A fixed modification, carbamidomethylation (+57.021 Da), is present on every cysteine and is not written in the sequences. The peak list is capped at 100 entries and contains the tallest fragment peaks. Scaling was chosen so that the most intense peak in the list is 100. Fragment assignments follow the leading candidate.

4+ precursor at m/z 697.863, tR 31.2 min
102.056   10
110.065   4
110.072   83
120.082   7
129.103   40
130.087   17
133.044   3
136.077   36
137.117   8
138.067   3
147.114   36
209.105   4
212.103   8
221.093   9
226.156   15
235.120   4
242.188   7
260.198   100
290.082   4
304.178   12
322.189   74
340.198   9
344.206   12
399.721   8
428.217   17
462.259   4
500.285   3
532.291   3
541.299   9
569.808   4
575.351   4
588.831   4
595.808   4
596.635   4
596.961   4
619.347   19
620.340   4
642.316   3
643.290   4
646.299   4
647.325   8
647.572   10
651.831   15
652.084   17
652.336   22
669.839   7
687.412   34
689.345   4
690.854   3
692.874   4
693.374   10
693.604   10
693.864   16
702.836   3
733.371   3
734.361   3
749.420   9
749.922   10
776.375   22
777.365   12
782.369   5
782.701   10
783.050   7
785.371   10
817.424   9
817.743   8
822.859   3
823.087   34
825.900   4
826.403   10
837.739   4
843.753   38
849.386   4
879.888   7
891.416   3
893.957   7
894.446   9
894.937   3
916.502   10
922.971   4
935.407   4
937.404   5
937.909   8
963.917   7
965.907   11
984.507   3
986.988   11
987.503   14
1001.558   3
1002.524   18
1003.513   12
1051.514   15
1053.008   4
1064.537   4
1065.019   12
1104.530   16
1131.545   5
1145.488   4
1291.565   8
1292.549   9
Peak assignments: {"147.11": "y1 +K", "260.20": "y2 +L", "462.26": "y4 +SD", "687.41": "y6 +PK", "344.21": "y6(2+)", "1002.52": "y9 +GEE", "1131.55": "y10 +E", "1291.57": "y11 +C", "646.30": "y11(2+)", "702.84": "y12(2+) +L", "776.38": "y13(2+) +F", "825.90": "y14(2+) +V", "894.45": "y15(2+) +H", "596.64": "y15(3+)", "1064.54": "y18(2+) +PKD", "823.09": "y21(3+) +PNK", "651.83": "y22(4+) +H", "322.19": "b3 +LAH", "1001.56": "b9", "569.81": "b10(2+) +H", "619.35": "b11(2+) +V", "692.87": "b12(2+) +F", "749.42": "b13(2+) +L", "893.96": "b15(2+) +CE", "986.99": "b17(2+) +GE", "1051.51": "b18(2+) +E", "843.75": "b22(3+)", "129.10": "y1-18", "130.09": "y1-17", "242.19": "y2-18", "399.72": "y7-18(2+)", "304.18": "b3-18", "984.51": "b9-17", "693.60": "p-17(4+)", "209.11": "AH internal", "212.10": "PN internal", "226.16": "KP internal", "235.12": "HP internal", "290.08": "CE internal", "340.20": "PNK internal", "428.22": "PKSD internal", "541.30": "PKSDL internal", "102.06": "E immonium", "110.07": "H immonium", "120.08": "F immonium", "133.04": "C(cam) immonium", "652.08": "y22(4+) M+1", "652.34": "y22(4+) M+2", "749.92": "b13(2+) M+1"}
Ranking: {"LAHPNKPKDHVFLCEGEEPKSDLK": "99%"}
Theoretical neutral mass: 2787.4014 Da; Bond coverage: 15 of 23; Protein: Jupiter microtubule associated homolog 2 (JPT2, Q9H910)

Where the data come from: This one is from Homo sapiens. Sample details: extract: whole proteome; method: triplex SILAC (light/medium/heavy), basic reversed-phase fractionation, Q Exactive; silac mix: light DMSO, medium lenalidomide 1 uM, heavy lenalidomide 10 uM; fraction: 22. Enzyme: trypsin. Fragmentation method: HCD.